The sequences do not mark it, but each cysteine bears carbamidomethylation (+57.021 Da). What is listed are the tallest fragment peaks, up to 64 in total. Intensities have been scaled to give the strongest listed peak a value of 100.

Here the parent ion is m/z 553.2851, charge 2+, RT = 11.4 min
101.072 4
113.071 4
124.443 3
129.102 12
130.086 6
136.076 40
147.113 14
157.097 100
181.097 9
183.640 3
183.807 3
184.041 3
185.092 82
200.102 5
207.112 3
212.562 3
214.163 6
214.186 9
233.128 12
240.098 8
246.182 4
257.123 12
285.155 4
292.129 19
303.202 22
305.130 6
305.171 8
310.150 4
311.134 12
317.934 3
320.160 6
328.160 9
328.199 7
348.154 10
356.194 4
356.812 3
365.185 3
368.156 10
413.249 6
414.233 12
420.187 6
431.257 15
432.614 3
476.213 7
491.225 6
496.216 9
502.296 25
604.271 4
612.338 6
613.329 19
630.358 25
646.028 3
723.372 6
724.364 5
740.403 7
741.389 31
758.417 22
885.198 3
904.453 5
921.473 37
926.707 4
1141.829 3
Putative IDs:
- [Delta:H(2)C(2)]-SAYQQAQGVK, probability 80%
What each peak is:
101.07 → imm. Q
129.10 → y1-H2O
130.09 → y1-NH3
136.08 → imm. Y
147.11 → y1
157.10 → a2
185.09 → b2
200.10 → int. QA
246.18 → y2
257.12 → int. QQ
285.16 → int. QGV
292.13 → int. YQ
303.20 → y3
320.16 → a3
328.16 → int. QQA
348.15 → b3
356.19 → int. AQGV
413.25 → y4-H2O
414.23 → y4-NH3
420.19 → int. YQQ
431.26 → y4
476.21 → b4
491.23 → int. AYQQ
502.30 → y5
604.27 → b5
613.33 → y6-NH3
630.36 → y6
741.39 → y7-NH3
758.42 → y7
904.45 → y8-NH3
921.47 → y8

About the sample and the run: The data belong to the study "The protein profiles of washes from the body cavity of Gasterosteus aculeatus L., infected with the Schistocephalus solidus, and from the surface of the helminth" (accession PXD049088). Organisms in this study: Gasterosteus aculeatus and Schistocephalus solidus. The sample: setting: wild-caught, freshwater lake. Proteolysis was carried out with trypsin. MS/MS acquired on Q Exactive HF-X.